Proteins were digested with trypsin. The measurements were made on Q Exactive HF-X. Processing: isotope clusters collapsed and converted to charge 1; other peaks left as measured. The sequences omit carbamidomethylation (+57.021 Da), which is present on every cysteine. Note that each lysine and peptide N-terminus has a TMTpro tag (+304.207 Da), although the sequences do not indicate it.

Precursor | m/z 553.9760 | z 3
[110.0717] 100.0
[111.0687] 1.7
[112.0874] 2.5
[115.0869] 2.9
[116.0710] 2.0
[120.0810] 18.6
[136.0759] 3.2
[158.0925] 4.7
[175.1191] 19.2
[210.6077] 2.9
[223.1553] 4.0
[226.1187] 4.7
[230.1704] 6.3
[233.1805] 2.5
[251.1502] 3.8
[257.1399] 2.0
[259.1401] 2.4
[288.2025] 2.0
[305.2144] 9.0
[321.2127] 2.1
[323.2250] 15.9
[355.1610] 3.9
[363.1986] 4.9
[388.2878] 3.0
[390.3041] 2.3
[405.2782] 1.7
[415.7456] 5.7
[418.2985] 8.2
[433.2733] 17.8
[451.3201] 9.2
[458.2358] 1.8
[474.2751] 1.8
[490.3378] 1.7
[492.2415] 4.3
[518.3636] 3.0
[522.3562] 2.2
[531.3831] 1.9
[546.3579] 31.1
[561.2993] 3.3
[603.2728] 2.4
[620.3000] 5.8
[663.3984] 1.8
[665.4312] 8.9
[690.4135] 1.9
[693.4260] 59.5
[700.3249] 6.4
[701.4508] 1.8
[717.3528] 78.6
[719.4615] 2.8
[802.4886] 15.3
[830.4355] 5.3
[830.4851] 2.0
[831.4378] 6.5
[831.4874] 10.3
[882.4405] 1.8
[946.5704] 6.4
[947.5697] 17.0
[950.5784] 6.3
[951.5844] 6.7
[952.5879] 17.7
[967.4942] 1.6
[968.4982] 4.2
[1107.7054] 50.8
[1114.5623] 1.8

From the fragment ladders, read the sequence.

Neutral precursor mass: 1658.906 Da, from m/z 553.9760 at charge 3+.

y series, C-terminal residue first, counted from water plus a proton (19.018):
y1 175.1191: +156.1013 = R
y3 363.1986: +188.0795 = perhaps G + M, or S + T (order unknown)
y4 492.2415: +129.0429 = E
y5 620.3000: +128.0585 = Q
y6 717.3528: +97.0528 = P
y7 830.4355: +113.0827 = L/I
y8 967.4942: +137.0587 = H
y9 1114.5623: +147.0681 = F
Between the last y ion and the whole peptide (MH+): 545.35 = perhaps L/I + Q, after taking off the terminal +304.21 (order unknown)

b series from the N-terminal end, starting value H+ (1.007):
b1 433.2733: +432.2660 = Q with the terminal +304.21
b2 546.3579: +113.0846 = L/I
b3 693.4260: +147.0681 = F
b4 830.4851: +137.0591 = H

These singly charged ions give only part of the sequence: QLFHLPQE{188.0795}R. Each L may be isoleucine.

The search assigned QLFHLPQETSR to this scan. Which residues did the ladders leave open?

Gap 188.0795 -> TS (188.080)
The whole peptide comes to 1658.906 Da, against 1658.906 measured.

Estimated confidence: 99%
Peak identities: imm H 110.0717; imm R-NH3 112.0874; imm F 120.0810; y1-NH3 158.0925; y1 175.1191; internal-HL-CO 223.1553; internal-PQ 226.1187; internal-HL 251.1502; intact tag 305.2144; internal-PQE 355.1610; y3 363.1986; a1 405.2782; b4 2+ 415.7456; b1 433.2733; y4 492.2415; a2 518.3636; b2 546.3579; y5-NH3 603.2728; y5 620.3000; a3 665.4312; b3 693.4260; y6-NH3 700.3249; y6 717.3528; a4 802.4886; y7 830.4355; b4 830.4851; y8 967.4942; y9 1114.5623